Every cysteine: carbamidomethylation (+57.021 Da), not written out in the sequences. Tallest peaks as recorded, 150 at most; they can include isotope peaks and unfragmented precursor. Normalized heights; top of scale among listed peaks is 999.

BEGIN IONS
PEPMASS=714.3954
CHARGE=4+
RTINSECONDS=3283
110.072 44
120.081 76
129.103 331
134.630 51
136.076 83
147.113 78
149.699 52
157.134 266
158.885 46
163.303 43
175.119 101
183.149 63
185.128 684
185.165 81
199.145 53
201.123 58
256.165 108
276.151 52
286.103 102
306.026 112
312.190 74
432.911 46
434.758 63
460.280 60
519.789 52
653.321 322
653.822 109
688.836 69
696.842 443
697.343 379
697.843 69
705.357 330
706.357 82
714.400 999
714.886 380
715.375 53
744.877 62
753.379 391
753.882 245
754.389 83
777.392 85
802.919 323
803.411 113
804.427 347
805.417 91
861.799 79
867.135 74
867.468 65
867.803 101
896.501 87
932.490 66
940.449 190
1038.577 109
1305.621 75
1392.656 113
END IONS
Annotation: 175.119 = y1 +R; 705.357 = y6; 804.427 = y7 +V; 1305.621 = y12; 653.321 = y12++; 1392.656 = y13 +S; 696.842 = y13++; 753.379 = y14++ +L; 802.919 = y15++ +V; 867.135 = y24+++; 185.128 = b2 +IA; 256.165 = b3 +A; 1038.577 = b10; 519.789 = b10++; 744.877 = y14-NH3++; 157.134 = a2; 199.145 = internal VV; 201.123 = internal LS; 312.190 = internal PLT; 653.822 = y12++ 13C; 697.343 = y13++ 13C; 697.843 = y13++ 13C2; 706.357 = y6 13C; 753.882 = y14++ 13C; 754.389 = y14++ 13C2; 867.468 = y24+++ 13C; 867.803 = y24+++ 13C2
Possible peptides:
1. IAAPLTKVDEIVVLSGDNSKVTSEVNR (prob. 90%)
PTMs: none | Monoisotopic mass: 2853.5448 Da | Precursor mass error: +2.7 ppm | Explained intensity: 59% | Cleavages seen: 10 of 26 | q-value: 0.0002 | Organism: Homo sapiens | Neutral mass: 2853.552 Da

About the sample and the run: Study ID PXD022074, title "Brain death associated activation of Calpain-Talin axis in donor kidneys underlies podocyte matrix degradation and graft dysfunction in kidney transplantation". The material is from Homo sapiens. Protease used: trypsin. Instrument for these spectra: Q Exactive HF.